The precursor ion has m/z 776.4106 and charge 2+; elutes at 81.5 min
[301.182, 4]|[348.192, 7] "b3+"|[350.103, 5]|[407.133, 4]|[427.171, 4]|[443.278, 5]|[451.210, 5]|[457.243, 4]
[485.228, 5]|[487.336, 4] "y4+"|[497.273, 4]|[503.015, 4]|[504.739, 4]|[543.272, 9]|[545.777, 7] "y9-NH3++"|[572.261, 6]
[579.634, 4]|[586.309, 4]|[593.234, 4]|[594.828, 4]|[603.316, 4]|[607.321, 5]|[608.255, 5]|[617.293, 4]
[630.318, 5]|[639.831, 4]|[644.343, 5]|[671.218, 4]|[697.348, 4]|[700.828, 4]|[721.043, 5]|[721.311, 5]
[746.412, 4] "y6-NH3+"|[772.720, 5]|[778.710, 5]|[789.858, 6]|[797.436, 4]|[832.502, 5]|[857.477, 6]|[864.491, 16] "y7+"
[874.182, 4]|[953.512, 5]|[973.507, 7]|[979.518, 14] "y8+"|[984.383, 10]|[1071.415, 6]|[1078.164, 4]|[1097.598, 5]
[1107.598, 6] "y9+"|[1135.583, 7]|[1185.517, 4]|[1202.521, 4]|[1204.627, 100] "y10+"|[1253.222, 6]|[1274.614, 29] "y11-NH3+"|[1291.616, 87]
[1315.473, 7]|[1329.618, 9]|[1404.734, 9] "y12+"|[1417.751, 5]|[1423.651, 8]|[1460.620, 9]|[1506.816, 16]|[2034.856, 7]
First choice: FLSPQDTFEALKR [99%]
Mods: none | Calculated mass: 1550.8093 Da | Matched intensity: 34% | Protein's organism: Homo sapiens | Precursor neutral mass: 1550.807 Da

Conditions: Organism of origin: Homo sapiens. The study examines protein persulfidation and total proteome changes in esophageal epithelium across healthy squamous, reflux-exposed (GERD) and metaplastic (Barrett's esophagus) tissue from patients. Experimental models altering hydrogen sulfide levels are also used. Experimental condition: material: esophageal biopsy. Protease for the digest: trypsin. Instrument of acquisition: timsTOF Pro 2.